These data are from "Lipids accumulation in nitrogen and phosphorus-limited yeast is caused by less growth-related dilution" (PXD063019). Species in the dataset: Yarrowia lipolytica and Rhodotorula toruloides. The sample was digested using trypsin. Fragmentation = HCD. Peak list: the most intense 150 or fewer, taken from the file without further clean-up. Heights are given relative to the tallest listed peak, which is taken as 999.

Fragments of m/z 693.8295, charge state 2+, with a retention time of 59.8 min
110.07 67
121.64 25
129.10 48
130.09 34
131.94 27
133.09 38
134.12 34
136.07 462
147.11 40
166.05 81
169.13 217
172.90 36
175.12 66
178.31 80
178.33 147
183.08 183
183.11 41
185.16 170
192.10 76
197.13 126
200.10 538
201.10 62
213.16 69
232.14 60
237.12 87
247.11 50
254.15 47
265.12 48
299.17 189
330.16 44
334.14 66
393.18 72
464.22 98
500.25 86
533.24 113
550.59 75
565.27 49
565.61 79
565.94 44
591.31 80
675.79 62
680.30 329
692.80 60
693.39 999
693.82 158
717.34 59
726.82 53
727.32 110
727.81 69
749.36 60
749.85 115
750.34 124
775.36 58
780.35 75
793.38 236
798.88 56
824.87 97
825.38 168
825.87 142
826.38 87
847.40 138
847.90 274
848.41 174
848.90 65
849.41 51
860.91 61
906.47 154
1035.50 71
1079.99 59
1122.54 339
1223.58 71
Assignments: Imm-Y (136.07), y1 (175.12), y2 (232.14), a2 (237.12), b2-H2O (247.11), b2 (265.12), int. SEL (330.16), b3-H2O (334.14), y5 (533.24), y6 (680.30), parent²⁺ (693.82), y7-H2O (775.36), y7 (793.38), y8 (906.47), y9 (1035.50), y10 (1122.54), y11 (1223.58)
Shortlist:
* YTSELIFADDGR | 0.99
Calculated monoisotopic mass: 1385.6463 Da
Share of listed intensity explained: 28%
Backbone bonds with an ion: 9 of 11
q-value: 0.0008
Residues whose order the peaks leave open: A8-D10